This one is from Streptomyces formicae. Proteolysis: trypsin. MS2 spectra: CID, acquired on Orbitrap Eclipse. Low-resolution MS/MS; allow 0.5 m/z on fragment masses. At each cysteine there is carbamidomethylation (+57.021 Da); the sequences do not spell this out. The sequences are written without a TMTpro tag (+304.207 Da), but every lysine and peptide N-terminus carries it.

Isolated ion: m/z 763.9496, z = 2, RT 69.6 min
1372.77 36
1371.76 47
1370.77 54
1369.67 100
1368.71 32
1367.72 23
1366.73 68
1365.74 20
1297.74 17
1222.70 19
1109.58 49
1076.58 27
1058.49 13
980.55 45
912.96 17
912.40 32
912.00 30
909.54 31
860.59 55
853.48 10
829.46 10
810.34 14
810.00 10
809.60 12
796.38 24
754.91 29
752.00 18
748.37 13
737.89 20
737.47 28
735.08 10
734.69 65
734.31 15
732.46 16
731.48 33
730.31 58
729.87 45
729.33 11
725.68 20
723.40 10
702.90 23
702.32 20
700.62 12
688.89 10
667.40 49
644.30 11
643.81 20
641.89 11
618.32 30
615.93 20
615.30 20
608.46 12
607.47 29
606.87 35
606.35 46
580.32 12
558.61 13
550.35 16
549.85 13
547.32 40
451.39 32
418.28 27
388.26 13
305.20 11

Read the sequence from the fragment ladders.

The neutral mass is 1525.885 Da for the 2+ precursor at m/z 763.9496.

Starting from water plus a proton (19.018), the y series reads from the C-terminus:
y1 451.39: +432.37 = K(+304.21)
y2 580.32: +128.93 = E
y3 667.40: +87.08 = S
y4 796.38: +128.98 = E
y5 909.54: +113.16 = L/I
y6 980.55: +71.01 = A
y7 1109.58: +129.03 = E
End of the y ladder to MH+: 417.31 = L/I with the terminal +304.21

We read the b series from the N-terminus, starting from a proton (1.007):
b1 418.28: +417.27 = L/I with the terminal +304.21
b2 547.32: +129.04 = E
b3 618.32: +71.00 = A
b5 860.59: +242.27 = possibly E + L/I, or N + Q (order not shown)
b7 1076.58: +215.99 = possibly D + T, or E + S (order not shown)
Last b ion to MH+ minus water: 432.30 = K(+304.21)

The peptide LEALESEK is the match, with a theoretical mass of 1525.885 Da. The ladders do not distinguish L from I.

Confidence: 0.99
Annotation:
y1 451.39
y2 580.32
y3 667.40
y4 796.38
y5 909.54
y6 980.55
y7 1109.58
b1 418.28
b2 547.32
b3 618.32
b5 860.59
b7 1076.58
b7-H2O 1058.49
parent-H2O²⁺ 754.91